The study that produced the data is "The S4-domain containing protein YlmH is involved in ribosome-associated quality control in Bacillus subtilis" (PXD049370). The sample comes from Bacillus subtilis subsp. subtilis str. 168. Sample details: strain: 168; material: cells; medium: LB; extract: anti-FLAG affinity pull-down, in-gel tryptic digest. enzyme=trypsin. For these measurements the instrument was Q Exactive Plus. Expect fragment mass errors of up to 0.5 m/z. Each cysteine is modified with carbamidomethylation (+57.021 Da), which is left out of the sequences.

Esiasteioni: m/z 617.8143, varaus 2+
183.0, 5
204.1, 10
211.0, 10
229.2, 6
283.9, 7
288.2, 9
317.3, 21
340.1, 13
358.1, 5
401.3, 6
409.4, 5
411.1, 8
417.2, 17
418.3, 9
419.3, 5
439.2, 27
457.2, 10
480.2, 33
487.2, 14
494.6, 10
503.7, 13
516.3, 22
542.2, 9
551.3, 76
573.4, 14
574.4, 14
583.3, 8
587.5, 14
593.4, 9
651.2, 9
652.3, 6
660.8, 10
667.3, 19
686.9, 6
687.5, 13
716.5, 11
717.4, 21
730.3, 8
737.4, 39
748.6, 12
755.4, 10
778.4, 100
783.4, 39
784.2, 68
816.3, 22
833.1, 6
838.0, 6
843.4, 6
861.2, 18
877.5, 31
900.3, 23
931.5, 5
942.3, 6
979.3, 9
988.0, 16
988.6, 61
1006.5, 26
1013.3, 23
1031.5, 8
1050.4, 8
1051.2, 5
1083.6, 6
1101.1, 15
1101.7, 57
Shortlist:
  YPIISIEDGLD (99%)
Modifications: none | Mass error: +0.9 ppm | Backbone bonds with an ion: 7 of 10 | Source protein: Enolase (eno, P37869) | Position in protein: 281-291 | Termini: one end was not made by the enzyme | Residues whose order the peaks leave open: Y1-I3, S5-I6
What each peak is: 861.2 -> y8, 487.2 -> b4, 687.5 -> b6 +SI, 816.3 -> b7 +E, 931.5 -> b8 +D, 988.6 -> b9 +G, 1101.7 -> b10 +L, 229.2 -> y2-H2O, 401.3 -> y4-H2O, 730.3 -> y7-H2O, 843.4 -> y8-H2O, 1083.6 -> b10-H2O